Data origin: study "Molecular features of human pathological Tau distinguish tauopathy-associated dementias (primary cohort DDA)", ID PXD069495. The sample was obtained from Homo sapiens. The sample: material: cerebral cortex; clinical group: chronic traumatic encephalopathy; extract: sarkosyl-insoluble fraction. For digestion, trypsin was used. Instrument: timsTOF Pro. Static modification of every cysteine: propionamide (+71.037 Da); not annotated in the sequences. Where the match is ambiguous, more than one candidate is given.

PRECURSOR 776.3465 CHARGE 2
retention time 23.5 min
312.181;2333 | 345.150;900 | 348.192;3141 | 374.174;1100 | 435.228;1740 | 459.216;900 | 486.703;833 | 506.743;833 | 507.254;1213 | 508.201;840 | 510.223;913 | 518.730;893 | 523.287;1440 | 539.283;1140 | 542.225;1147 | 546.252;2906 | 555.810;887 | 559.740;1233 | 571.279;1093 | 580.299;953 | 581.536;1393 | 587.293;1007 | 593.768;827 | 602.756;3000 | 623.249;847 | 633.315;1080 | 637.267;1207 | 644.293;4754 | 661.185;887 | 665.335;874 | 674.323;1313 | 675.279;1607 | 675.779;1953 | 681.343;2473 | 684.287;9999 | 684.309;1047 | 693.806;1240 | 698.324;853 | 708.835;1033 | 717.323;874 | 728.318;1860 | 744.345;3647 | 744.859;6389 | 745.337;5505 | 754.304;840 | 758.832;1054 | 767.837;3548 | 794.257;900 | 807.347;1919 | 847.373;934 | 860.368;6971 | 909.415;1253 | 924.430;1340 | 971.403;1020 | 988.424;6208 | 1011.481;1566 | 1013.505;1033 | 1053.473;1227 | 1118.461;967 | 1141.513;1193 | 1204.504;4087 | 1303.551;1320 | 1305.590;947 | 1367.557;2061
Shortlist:
  AIYSEQDTGQM(+15.99)HR, probability 0.99
Modified residues: oxidation on M11
Chemical formula: C63H98N20O24S
Precursor mass error: +0.1 ppm
Cleavages seen: 9 of 12
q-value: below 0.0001
Protein match: Pyruvate carboxylase, mitochondrial (PC, P11498)
Location: 65-77
Taxon: Homo sapiens
Termini: one end was not made by the enzyme
Assignments: 312.181 is y2; 348.192 is b3; 435.228 is b4; 459.216 is y3; 508.201 is internal YSEQ; 546.252 is b5-H2O; 580.299 is y5-CH4SO; 602.756 is y10++; 644.293 is y5; 674.323 is b6-H2O; 675.279 is y11-H2O++; 675.779 is y11-NH3++; 681.343 is y6-CH4SO; 684.287 is y11++; 728.318 is y6-NH3; 744.345 is precursor-CH4SO++; 745.337 is y6; 767.837 is precursor-NH3++; 807.347 is b7; 860.368 is y7; 924.430 is y8-CH4SO; 971.403 is y8-NH3; 988.424 is y8; 1053.473 is y9-CH4SO; 1204.504 is y10; 1367.557 is y11